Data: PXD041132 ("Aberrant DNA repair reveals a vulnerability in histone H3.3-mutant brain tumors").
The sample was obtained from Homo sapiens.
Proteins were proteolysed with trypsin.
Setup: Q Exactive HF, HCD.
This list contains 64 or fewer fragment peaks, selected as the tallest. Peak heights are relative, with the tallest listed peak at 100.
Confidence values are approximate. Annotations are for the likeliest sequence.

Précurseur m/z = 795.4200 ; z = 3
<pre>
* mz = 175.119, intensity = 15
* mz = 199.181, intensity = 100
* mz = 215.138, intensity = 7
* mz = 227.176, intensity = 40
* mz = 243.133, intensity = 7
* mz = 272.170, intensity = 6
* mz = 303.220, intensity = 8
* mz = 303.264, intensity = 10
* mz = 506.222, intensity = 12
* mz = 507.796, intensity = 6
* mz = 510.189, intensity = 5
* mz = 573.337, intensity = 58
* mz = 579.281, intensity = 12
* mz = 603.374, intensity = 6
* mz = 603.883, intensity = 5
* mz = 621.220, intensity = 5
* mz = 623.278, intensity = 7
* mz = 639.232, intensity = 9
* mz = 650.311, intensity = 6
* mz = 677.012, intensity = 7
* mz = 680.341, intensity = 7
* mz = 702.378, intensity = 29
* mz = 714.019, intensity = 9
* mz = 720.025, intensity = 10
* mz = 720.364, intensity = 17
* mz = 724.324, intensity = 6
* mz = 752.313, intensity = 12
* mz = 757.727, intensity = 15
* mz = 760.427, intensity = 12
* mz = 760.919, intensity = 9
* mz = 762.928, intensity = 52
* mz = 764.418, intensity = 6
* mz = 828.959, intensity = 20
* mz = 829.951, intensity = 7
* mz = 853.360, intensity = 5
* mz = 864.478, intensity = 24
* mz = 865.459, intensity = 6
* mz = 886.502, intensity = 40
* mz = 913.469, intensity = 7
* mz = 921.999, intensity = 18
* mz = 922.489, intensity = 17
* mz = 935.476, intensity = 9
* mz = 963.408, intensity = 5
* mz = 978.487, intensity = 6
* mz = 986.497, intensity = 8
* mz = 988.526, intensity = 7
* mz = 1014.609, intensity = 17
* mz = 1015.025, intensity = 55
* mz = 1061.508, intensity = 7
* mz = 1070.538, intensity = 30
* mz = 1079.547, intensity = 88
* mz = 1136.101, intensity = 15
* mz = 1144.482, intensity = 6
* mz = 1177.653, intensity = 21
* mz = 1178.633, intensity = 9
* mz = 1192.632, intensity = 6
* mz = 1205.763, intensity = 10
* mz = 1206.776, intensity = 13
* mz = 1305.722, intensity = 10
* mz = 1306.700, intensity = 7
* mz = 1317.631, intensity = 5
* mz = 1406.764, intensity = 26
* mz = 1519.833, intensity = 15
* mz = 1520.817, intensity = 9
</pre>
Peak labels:
m/z 175.119: y1+ +R
m/z 573.337: y5+
m/z 702.378: y6+ +E
m/z 886.502: y7+ +K[Propionyl]
m/z 1014.609: y8+ +K
m/z 507.796: y8++
m/z 1177.653: y9+ +Y
m/z 1305.722: y10+ +Q
m/z 1406.764: y11+ +T
m/z 1519.833: y12+ +L
m/z 760.427: y12++
m/z 828.959: y13++ +H
m/z 864.478: y14++ +A
m/z 921.999: y15++ +D
m/z 986.497: y16++ +E
m/z 1015.025: y17++ +G
m/z 1136.101: y19++ +LE
m/z 757.727: y19+++
m/z 227.176: b2+ +LL
m/z 978.487: b9+
m/z 1079.547: b10+ +T
m/z 913.469: y15-NH3++
m/z 1070.538: y18-H2O++
m/z 199.181: a2+
m/z 1192.632: parent++
m/z 215.138: int LT
m/z 243.133: int LE
Putative peptide: LLEGEDAHLTQYKK[Propionyl]EPVTTR
How sure: 90%
Error: -0.1 ppm | Explained intensity: 66% | Cleavages seen: 16 of 19 | Source protein: Keratin, type I cytoskeletal 17 (KRT17, Q04695) | Position in protein: 387-406 | Measured neutral mass: 2383.238 Da